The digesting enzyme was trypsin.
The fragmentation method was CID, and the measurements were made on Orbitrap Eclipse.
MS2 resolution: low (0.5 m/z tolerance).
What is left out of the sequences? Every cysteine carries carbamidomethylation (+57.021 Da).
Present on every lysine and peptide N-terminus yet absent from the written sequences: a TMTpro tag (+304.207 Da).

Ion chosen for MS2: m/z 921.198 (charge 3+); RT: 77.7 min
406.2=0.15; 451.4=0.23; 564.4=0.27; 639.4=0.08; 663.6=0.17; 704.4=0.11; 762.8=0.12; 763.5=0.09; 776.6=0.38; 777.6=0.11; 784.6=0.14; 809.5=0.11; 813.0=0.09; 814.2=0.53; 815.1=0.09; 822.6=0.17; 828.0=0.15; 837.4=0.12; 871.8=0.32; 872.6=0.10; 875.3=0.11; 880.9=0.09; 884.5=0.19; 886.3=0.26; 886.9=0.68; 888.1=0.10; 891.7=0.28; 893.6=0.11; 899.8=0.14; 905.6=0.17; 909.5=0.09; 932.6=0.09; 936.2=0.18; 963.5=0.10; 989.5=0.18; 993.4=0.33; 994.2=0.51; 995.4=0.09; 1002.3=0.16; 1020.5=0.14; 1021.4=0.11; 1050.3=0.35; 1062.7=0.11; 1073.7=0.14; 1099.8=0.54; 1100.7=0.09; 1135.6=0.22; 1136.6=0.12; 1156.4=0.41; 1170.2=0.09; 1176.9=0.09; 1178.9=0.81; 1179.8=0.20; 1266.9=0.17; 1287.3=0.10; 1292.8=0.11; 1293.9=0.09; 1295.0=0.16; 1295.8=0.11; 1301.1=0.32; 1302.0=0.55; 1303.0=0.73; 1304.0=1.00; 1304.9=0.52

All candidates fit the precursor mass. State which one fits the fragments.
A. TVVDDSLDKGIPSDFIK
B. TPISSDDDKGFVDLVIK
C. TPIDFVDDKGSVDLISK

Which one? B, TPISSDDDKGFVDLVIK. Totals of matched b and y ions: 6 for A, 21 for B and 6 for C.

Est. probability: 99%
Fragment matches: 406.2: b_1; 451.4: y_1; 564.4: y_2; 663.6: y_3; 776.6: y_4; 777.6: y_4 isotope; 784.6: b_9++; 813.0: b_10++; 814.2: y_9++; 871.8: y_10++; 886.9: b_11++; 891.7: y_5; 905.6: b_6; 936.2: b_12++; 993.4: b_13++; 1020.5: b_7; 1021.4: b_7 isotope; 1050.3: b_14++; 1073.7: y_14++; 1099.8: b_15++; 1135.6: b_8; 1136.6: b_8 isotope; 1156.4: b_16++; 1178.9: y_16++